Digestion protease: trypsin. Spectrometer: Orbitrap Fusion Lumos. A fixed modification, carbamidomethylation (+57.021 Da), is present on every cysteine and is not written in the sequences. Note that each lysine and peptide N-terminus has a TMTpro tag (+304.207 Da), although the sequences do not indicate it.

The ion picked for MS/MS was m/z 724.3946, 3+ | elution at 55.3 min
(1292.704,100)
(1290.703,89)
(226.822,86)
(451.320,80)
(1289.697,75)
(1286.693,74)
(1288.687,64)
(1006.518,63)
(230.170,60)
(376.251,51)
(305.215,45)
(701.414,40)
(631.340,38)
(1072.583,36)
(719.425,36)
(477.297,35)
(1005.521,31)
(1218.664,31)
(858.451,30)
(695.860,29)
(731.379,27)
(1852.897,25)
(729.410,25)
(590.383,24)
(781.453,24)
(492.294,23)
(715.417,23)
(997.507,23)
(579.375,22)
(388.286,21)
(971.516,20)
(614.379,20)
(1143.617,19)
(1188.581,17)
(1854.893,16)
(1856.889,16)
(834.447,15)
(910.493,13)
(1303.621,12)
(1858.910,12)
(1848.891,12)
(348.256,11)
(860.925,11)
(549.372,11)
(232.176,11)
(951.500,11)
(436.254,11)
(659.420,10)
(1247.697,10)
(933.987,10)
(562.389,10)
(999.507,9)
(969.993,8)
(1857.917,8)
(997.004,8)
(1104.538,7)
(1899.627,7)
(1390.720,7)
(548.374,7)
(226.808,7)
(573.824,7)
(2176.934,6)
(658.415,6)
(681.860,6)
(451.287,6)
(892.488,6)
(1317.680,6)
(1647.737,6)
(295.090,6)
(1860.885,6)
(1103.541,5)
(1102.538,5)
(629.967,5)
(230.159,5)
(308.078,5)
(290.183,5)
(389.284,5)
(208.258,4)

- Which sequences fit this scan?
  #1 MKDYDEAMQK [99%]

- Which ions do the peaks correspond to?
  451.320 → y1
579.375 → y2
781.453 → y4
910.493 → y5
1188.581 → y7
1303.621 → y8
436.254 → b1
492.294 → b3++
573.824 → b4++
631.340 → b5++
1390.720 → b6
695.860 → b6++
731.379 → b7++
860.925 → b9++
892.488 → y5-H2O
305.215 → tag ion

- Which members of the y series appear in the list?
  y1, y2, y4, y5, y7 and y8.